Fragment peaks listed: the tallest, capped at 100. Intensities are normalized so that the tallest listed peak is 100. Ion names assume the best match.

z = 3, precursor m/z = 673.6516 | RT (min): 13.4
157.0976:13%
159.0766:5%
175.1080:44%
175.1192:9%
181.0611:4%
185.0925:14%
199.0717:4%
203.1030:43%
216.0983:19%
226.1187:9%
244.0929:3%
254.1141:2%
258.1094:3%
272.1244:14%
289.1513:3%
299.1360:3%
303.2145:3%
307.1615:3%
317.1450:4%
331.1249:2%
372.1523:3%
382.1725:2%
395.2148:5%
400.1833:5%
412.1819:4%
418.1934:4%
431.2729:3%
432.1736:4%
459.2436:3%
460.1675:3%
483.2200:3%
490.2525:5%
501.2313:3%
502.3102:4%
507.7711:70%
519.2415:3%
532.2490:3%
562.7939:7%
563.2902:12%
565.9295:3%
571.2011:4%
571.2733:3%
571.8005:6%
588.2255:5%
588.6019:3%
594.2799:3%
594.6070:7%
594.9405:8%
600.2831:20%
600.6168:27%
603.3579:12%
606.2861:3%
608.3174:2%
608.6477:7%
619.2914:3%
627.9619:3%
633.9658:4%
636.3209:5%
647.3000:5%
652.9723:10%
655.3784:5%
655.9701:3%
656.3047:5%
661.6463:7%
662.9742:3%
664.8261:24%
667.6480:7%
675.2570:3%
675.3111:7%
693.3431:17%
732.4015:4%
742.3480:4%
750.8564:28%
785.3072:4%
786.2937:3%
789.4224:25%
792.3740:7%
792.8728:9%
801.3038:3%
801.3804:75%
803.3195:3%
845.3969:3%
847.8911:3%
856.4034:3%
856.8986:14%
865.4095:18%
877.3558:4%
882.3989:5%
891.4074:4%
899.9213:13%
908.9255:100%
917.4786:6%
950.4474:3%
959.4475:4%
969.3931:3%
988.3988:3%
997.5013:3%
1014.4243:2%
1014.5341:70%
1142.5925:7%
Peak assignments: 175.1192 = y1; 303.2145 = y2; 431.2729 = y3; 502.3102 = y4; 603.3579 = y5; 732.4015 = y6; 789.4224 = y7; 395.2148 = y7²⁺; 917.4786 = y8; 459.2436 = y8²⁺; 1014.5341 = y9; 507.7711 = y9²⁺; 1142.5925 = y10; 571.8005 = y10²⁺; 636.3209 = y11²⁺; 693.3431 = y12²⁺; 750.8564 = y13²⁺; 801.3804 = y14²⁺; 865.4095 = y15²⁺; 908.9255 = y16²⁺; 606.2861 = y16³⁺; 959.4475 = y17²⁺; 203.1030 = b2; 418.1934 = b4; 519.2415 = b5; 877.3558 = b8; 997.5013 = y9-NH3; 562.7939 = y10-H2O²⁺; 563.2902 = y10-NH3²⁺; 742.3480 = y13-NH3²⁺; 792.3740 = y14-H2O²⁺; 792.8728 = y14-NH3²⁺; 856.4034 = y15-H2O²⁺; 856.8986 = y15-NH3²⁺; 899.9213 = y16-H2O²⁺; 950.4474 = y17-H2O²⁺; 185.0925 = b2-H2O; 272.1244 = b3-H2O; 400.1833 = b4-H2O; 501.2313 = b5-H2O; 175.1080 = a2; 667.6480 = precursor-H2O³⁺; 216.0983 = int. SQ; 226.1187 = int. QP; 244.0929 = int. NE; 258.1094 = int. EQ; 299.1360 = int. TSQ-H2O; 317.1450 = int. TSQ; 331.1249 = int. TDN; 372.1523 = int. NEQ; 412.1819 = int. PQGE; 432.1736 = int. SQTD; 460.1675 = int. TDNE; 483.2200 = int. EQPQ
Best hit: TTSQTDNEQPQGETAQKR (secure, 99%)
Chemical formula: C79H131N27O35 | Monoisotopic mass: 2017.9301 Da | Precursor error: +1.4 ppm | Backbone bonds with an ion: 17 of 17 | Protein match: LD30155p (lost, Q9VN21) | Residues: 312-329 | Observed mass: 2017.933 Da | Residues whose order the peaks leave open: none

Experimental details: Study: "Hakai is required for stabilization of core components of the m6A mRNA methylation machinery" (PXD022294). The sample derives from Drosophila melanogaster. The proteins had been digested by trypsin. Instrument and fragmentation method: Q Exactive Plus, HCD.